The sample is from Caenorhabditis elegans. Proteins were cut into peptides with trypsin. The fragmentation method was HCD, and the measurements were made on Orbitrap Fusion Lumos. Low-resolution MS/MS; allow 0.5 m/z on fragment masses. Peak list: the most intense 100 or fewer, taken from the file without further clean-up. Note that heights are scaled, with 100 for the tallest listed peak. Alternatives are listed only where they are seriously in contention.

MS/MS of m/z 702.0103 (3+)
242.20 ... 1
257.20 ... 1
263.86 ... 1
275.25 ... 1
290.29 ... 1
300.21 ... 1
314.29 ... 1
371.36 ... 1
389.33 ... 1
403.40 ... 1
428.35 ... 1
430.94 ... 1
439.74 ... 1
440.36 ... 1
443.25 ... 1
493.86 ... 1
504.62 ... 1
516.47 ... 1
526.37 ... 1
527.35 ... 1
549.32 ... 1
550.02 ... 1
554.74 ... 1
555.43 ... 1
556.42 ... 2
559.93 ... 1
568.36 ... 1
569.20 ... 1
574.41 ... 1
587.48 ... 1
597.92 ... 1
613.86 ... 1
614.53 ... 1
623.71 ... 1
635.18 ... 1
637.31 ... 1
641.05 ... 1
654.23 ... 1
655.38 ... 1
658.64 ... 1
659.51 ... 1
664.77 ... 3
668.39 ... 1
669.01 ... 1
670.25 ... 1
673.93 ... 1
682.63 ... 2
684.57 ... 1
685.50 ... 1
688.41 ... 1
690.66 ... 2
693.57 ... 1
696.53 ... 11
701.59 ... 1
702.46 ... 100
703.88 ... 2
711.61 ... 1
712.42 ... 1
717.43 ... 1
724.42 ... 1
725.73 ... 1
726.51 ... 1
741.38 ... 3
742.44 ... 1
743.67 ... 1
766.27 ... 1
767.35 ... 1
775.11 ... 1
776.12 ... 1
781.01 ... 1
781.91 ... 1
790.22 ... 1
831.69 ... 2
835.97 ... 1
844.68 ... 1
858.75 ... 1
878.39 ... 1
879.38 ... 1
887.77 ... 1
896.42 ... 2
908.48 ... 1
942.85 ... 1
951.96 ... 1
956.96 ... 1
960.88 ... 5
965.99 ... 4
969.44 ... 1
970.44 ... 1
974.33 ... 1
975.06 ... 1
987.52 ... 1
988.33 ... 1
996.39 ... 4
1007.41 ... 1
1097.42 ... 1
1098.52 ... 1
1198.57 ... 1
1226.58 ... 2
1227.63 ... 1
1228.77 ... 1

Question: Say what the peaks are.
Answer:
* 290.29 = y2
* 314.29 = b3
* 389.33 = y3
* 439.74 = y7++
* 443.25 = b4
* 526.37 = y4
* 527.35 = y4 13C
* 556.42 = b5
* 641.05 = y15+++
* 654.23 = y5
* 655.38 = y5 13C
* 664.77 = y16+++
* 682.63 = b11++
* 712.42 = b6
* 741.38 = y6
* 742.44 = y6 13C
* 831.69 = y13++
* 858.75 = b14++
* 878.39 = y7
* 896.42 = y14++
* 960.88 = y15++
* 969.44 = b8
* 996.39 = y16++
* 1007.41 = y8
* 1226.58 = b10
* 1227.63 = b10 13C

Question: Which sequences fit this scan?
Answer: LAEELRQEQEHSQHVDR
Estimated probability: 0.99

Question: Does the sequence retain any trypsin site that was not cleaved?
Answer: 1 altogether: after R6.